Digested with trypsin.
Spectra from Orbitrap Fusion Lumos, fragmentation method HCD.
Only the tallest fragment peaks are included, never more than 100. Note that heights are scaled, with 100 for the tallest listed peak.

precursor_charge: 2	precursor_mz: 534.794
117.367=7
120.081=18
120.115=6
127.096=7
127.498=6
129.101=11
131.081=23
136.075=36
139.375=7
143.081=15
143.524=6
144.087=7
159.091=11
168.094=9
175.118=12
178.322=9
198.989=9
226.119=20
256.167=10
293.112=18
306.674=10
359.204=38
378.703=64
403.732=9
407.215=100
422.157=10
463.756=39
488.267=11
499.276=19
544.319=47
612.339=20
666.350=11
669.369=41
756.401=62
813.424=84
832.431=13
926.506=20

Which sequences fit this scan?
1. AALGPDGKPSR	0.99

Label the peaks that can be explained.
y8^2 = 407.215, y8 = 813.424, y7^2 = 378.703, y7 = 756.401, y5 = 544.319, y9^2 = 463.756, y3 = 359.204, y9 = 926.506, y10^2 = 499.276, b2 = 143.081, y1 = 175.118, b3 = 256.167

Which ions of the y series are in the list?
y1, y3, y5, y7, y8, y9 and y10.

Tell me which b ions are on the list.
b2 and b3.

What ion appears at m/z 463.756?
Peak m/z 463.756 -> y9^2: the last 9 residues (LGPDGKPSR), charge 2+.